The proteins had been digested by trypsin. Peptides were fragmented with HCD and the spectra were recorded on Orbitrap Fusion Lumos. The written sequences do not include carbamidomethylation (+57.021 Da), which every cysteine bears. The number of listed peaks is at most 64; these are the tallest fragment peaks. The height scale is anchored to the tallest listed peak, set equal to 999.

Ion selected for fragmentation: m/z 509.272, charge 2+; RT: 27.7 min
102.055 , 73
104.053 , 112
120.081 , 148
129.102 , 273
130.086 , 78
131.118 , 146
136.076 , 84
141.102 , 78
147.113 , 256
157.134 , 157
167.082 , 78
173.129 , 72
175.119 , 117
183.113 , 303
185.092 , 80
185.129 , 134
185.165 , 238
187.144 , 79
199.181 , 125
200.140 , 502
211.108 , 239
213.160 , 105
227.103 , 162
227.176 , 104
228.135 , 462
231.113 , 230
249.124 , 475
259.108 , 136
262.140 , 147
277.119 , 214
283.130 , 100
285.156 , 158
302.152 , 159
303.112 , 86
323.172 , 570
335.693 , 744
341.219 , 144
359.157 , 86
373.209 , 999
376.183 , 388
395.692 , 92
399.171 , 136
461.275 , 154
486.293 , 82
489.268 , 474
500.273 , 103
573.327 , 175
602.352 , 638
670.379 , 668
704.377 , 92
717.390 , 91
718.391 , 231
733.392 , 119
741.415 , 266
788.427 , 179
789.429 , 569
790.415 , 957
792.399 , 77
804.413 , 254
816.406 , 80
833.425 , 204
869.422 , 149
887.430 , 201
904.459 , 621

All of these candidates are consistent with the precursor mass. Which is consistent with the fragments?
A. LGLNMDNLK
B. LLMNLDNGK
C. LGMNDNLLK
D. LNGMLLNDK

Answer: D, LNGMLLNDK. Series b and y, matched ions: 3 for A, 3 for B, 4 for C and 10 for D.

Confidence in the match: firm, 99%
Fragment assignments: M immonium (104.053), y1-18 (129.102), y1-17 (130.086), y1 (147.113), a2 (200.140), b2-17 (211.108), b2 (228.135), y2 (262.140), b3 (285.156), int(GML) (302.152), int(NGM) (303.112), int(LLN) (341.219), y3-17 (359.157), y3 (376.183), b4-17 (399.171), y4 (489.268), precursor-18^2+ (500.273), y5 (602.352), y6 (733.392), y7 (790.415), y8-17 (887.430), y8 (904.459)